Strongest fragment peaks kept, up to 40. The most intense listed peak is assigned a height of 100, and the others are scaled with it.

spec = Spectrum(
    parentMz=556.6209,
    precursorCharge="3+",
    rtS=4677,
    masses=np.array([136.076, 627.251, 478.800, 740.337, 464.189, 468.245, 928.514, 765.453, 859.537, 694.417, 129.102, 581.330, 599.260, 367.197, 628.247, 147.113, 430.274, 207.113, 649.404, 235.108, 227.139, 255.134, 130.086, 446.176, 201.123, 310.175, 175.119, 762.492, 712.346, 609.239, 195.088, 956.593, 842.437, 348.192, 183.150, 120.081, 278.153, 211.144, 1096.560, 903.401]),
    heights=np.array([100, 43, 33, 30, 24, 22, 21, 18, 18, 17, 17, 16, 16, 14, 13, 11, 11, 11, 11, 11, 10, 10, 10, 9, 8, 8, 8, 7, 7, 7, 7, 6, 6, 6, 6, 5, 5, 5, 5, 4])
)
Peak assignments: 147.113: y(1) +K; 310.175: y(2) +Y; 367.197: y(3) +G; 468.245: y(4) +T; 581.330: y(5) +L; 694.417: y(6) +L; 765.453: y(7) +A; 928.514: y(8) +Y; 195.088: b(2) +HG; 464.189: b(5) +GPD; 627.251: b(6) +Y; 740.337: b(7) +I; 903.401: b(8) +Y; 129.102: y(1)-18; 130.086: y(1)-17; 446.176: b(5)-18; 609.239: b(6)-18; 599.260: a(6); 712.346: a(7); 207.113: int(YA-28); 235.108: int(YA); 348.192: int(IYA); 136.076: immonium Y
Leading candidate: HGGPDYIYALLTGYK (0.99)
Modified residues: none; Elemental formula: C79H114N18O22; Calculated monoisotopic mass: 1666.8355 Da; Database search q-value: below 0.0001

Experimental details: The biological source of the sample is Dreissena polymorpha. Peptides were produced with trypsin as the protease. The instrument was Q Exactive.